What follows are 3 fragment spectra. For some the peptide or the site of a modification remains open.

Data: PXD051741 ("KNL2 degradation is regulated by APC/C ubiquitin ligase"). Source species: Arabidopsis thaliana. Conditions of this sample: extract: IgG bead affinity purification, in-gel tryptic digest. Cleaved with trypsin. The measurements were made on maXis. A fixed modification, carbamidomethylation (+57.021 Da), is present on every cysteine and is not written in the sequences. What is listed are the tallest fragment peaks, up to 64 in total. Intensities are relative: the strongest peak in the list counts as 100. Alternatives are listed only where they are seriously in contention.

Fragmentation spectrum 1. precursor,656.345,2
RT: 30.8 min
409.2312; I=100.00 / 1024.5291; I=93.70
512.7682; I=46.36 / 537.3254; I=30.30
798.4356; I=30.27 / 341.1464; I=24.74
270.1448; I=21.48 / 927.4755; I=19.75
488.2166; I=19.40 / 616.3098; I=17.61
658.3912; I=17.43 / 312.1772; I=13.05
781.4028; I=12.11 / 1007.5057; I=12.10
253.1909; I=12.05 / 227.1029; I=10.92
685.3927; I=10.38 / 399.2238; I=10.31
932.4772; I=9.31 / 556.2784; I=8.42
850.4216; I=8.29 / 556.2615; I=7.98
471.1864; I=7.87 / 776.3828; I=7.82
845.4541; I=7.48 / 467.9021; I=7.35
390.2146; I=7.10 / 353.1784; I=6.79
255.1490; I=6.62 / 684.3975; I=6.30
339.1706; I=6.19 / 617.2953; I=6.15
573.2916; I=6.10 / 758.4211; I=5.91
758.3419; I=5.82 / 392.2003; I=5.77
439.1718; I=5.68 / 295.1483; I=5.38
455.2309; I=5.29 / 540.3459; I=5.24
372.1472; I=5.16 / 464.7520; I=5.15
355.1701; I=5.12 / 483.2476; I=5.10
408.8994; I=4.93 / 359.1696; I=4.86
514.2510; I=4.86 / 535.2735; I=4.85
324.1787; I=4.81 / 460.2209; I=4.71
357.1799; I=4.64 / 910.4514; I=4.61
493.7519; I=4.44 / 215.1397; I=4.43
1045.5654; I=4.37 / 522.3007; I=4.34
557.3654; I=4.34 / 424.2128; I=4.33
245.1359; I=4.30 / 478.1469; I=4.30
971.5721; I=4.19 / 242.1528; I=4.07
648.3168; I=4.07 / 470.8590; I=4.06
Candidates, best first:
#1 SSLPENFKPHR - 0.99
Modifications: none
Explained intensity: 65%
Order taken from the database: S1-L3, H10-R11
Peak identities: 312.18 -> y2 +HR; 409.23 -> y3 +P; 537.33 -> y4 +K; 684.40 -> y5 +F; 798.44 -> y6 +N; 927.48 -> y7 +E; 1024.53 -> y8 +P; 512.77 -> y8²⁺; 514.25 -> b5; 295.15 -> y2-NH3; 392.20 -> y3-NH3; 781.40 -> y6-NH3; 910.45 -> y7-NH3; 1007.51 -> y8-NH3; 270.14 -> b3-H2O; 758.34 -> b7-NH3; 227.10 -> internal-PE; 341.15 -> internal-PEN; 390.21 -> internal-NFK; 488.22 -> internal-PENF; 616.31 -> internal-PENFK

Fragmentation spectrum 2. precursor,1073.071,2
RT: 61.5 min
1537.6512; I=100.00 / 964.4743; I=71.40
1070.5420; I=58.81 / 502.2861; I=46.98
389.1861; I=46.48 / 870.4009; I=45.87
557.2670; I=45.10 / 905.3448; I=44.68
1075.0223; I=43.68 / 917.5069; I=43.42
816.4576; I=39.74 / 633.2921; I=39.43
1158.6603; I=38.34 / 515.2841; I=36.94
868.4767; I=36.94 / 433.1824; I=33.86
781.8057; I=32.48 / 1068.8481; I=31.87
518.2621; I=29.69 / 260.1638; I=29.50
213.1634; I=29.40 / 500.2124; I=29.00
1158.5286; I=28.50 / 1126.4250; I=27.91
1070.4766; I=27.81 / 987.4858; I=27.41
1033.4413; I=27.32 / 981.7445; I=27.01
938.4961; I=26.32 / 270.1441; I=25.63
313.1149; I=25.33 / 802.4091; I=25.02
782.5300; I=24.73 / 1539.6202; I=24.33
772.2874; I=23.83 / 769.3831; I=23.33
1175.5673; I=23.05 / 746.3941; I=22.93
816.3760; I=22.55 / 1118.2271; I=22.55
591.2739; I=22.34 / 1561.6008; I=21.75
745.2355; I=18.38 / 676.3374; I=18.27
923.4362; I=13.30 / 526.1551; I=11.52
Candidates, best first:
#1 FLEQQNQVLQTKWELLQ - 0.80
Peak identities: 260.16 -> y2 +LQ; 502.29 -> y4 +EL; 816.46 -> y6 +KW; 917.51 -> y7 +T; 1158.66 -> y9 +LQ; 518.26 -> b4; 987.49 -> b8; 870.40 -> b7-H2O

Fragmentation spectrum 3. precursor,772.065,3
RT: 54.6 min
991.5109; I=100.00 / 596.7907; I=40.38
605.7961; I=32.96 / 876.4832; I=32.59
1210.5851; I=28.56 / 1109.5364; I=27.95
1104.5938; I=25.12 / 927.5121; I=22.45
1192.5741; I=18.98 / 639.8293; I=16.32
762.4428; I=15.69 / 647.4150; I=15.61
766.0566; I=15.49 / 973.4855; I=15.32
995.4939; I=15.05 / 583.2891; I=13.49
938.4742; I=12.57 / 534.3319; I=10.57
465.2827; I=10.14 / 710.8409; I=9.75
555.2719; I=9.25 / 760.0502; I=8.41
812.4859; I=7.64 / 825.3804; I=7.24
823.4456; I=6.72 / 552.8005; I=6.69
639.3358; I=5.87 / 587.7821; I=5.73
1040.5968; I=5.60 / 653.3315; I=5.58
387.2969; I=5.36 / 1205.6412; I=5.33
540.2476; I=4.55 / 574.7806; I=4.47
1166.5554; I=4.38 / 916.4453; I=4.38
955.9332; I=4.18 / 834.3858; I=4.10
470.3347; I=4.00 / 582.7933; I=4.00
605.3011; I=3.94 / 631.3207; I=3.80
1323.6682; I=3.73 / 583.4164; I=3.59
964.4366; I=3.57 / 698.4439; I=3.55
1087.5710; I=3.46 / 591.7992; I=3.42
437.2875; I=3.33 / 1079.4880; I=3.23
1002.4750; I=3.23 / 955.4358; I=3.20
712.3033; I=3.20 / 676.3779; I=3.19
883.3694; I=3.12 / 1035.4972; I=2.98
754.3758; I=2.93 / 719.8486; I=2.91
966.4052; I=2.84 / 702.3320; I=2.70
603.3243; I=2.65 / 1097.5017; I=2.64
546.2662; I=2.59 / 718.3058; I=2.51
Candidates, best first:
#1 NYAGVFTDAGLTLKTSQGLETQ - 0.45
Peak identities: 991.51 -> y9; 1104.59 -> y10 +L; 552.80 -> y10²⁺; 1205.64 -> y11 +T; 603.32 -> y11²⁺; 1109.54 -> b11; 1210.59 -> b12 +T; 1323.67 -> b13 +L; 1087.57 -> y10-NH3; 1192.57 -> b12-H2O; 766.06 -> precursor-H2O³⁺